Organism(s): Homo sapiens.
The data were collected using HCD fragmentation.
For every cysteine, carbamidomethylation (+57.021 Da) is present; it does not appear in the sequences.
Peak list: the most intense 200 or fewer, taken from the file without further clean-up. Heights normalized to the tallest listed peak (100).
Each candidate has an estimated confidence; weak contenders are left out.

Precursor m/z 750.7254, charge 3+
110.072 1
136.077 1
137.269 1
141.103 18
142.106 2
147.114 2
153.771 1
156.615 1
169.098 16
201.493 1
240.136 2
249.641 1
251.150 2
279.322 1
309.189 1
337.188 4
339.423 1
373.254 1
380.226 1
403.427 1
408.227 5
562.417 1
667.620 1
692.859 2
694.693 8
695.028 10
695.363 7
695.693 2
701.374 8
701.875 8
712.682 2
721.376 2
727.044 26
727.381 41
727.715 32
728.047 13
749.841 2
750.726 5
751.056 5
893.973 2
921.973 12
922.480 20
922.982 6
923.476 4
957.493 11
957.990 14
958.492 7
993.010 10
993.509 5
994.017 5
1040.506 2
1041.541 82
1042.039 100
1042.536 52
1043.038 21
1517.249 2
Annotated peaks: 701.374 y13++, 921.973 y17++, 957.493 y18++ +A, 993.010 y19++ +A, 1041.541 y20++ +P, 694.693 y20+++, 727.044 y21+++ +P, 169.098 b2 +AP, 337.188 b4 +PA, 408.227 b5 +A, 692.859 y13-NH3++, 141.103 a2, 750.726 precursor+++, 240.136 int. PAA, 142.106 a2 M+1, 695.028 y20+++ M+1, 695.363 y20+++ M+2, 695.693 y20+++ M+3, 701.875 y13++ M+1, 727.381 y21+++ M+1, 727.715 y21+++ M+2, 728.047 y21+++ M+3, 751.056 precursor+++ M+1, 922.480 y17++ M+1, 922.982 y17++ M+2, 923.476 y17++ M+3, 957.990 y18++ M+1, 958.492 y18++ M+2, 993.509 y19++ M+1, 994.017 y19++ M+2, 1042.039 y20++ M+1, 1042.536 y20++ M+2, 1043.038 y20++ M+3
Best hit: APPAAGQQQPPREPPAAPGAWR
Reliability: good
Modifications: none; Theoretical neutral mass: 2249.1454 Da; Explained intensity: 95%; Cleavages seen: 6 of 21; From protein: Protein-lysine 6-oxidase (LOX, P28300); Species: Homo sapiens